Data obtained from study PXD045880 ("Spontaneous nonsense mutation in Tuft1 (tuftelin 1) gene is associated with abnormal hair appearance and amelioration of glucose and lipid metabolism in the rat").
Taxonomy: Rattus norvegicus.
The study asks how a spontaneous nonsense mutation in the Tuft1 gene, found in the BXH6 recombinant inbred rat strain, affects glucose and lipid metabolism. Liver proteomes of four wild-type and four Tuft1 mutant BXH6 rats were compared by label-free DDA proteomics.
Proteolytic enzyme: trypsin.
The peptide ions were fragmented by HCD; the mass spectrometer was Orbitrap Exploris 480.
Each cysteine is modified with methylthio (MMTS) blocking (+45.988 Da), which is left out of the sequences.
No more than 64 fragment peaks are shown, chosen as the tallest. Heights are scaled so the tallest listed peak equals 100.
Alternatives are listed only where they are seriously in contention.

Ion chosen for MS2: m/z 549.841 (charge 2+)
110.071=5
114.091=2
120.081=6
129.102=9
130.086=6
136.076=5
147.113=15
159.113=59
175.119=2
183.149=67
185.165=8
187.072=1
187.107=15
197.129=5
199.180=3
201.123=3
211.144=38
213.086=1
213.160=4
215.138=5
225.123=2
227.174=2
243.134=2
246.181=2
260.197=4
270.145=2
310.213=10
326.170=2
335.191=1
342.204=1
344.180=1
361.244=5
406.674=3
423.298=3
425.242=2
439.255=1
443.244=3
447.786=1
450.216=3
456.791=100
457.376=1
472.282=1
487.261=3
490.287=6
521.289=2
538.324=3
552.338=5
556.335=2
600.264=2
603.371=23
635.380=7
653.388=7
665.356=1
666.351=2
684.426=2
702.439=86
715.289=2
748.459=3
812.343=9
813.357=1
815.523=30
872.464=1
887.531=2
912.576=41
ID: SVPIVLETIK (confidence 99%)
Modified residues: none | Share of listed intensity explained: 86% | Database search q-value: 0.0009 | Protein: E3 ubiquitin-protein ligase (Dtx3l, D3Z8X6) | Species: Rattus norvegicus
Peak labels:
129.102 y1-H2O
130.086 y1-NH3
147.113 y1
159.113 a2
183.149 internal-PI-CO
185.165 internal-IV-CO
187.107 b2
197.129 internal-VP
211.144 internal-PI
213.160 internal-IV
215.138 internal-TI
225.123 internal-LE-H2O
243.134 internal-LE
260.197 y2
310.213 internal-VPI
326.170 internal-LET-H2O
342.204 internal-VLE
344.180 internal-LET
361.244 y3
423.298 internal-PIVL
447.786 y8-H2O++
456.791 y8++
490.287 y4
552.338 internal-PIVLE
603.371 y5
653.388 internal-PIVLET
684.426 y6-H2O
702.439 y6
815.523 y7
912.576 y8